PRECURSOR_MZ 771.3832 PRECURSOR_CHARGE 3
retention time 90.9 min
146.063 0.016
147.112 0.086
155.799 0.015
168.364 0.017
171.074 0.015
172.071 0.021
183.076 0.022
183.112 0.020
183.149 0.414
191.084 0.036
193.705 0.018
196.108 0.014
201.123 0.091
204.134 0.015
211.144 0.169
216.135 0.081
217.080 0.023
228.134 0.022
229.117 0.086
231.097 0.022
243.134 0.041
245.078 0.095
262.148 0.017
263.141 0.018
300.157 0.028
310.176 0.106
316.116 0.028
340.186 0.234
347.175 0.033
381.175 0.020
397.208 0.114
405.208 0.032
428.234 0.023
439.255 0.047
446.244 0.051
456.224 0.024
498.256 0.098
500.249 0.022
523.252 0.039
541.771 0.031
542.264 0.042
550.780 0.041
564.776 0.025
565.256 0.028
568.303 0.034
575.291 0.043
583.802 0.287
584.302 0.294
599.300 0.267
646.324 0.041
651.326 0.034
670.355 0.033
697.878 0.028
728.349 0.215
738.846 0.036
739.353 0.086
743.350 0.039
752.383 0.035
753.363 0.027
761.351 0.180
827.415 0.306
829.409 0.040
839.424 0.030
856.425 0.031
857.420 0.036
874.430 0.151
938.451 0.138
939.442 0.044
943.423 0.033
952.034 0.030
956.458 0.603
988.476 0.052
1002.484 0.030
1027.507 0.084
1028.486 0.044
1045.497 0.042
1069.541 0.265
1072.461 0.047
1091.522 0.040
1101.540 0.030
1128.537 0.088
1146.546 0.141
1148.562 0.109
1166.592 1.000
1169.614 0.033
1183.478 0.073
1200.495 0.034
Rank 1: MSKVEADLNGTPIEVETTSYK
Chance of being right: 0.99
Chemical formula: C99H162N24O37S
Error: +1.0 ppm
Bonds covered: 18 of 20
Protein: Major outer membrane protein (Bd0427, Q6MQN4)
Protein's organism: Bdellovibrio bacteriovorus
Marked peaks:
m/z 147.112: y1
m/z 172.071: internal NG
m/z 183.149: internal PI-28
m/z 191.084: a2
m/z 201.123: internal VE-28
m/z 211.144: internal PI
m/z 216.135: internal SK
m/z 228.134: internal LN
m/z 229.117: internal VE
m/z 231.097: internal ET
m/z 243.134: internal IE
m/z 300.157: y5(2+)
m/z 310.176: y2
m/z 316.116: internal EAD
m/z 340.186: internal PIE
m/z 347.175: b3
m/z 381.175: b7(2+)
m/z 397.208: y3
m/z 405.208: y7-18(2+)
m/z 428.234: b4-18
m/z 439.255: internal PIEV
m/z 446.244: b4
m/z 498.256: y4
m/z 523.252: b10(2+)
m/z 564.776: b11-18(2+)
m/z 575.291: b5
m/z 583.802: y10(2+)
m/z 584.302: y10(2+) iso1
m/z 599.300: y5
m/z 646.324: b6
m/z 728.349: y6
m/z 761.351: b7
m/z 827.415: y7
m/z 856.425: b8-18
m/z 857.420: b16(2+)
m/z 874.430: b8
m/z 938.451: y8-18
m/z 956.458: y8
m/z 988.476: b9
m/z 1045.497: b10
m/z 1069.541: y9
m/z 1128.537: b11-18
m/z 1146.546: b11
m/z 1166.592: y10

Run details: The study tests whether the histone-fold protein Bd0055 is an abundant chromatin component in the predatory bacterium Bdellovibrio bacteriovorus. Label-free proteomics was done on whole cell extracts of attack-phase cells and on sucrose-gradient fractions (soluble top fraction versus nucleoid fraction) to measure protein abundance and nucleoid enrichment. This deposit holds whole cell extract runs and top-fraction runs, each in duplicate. Protease for the digest: trypsin. MS/MS fragmentation: HCD.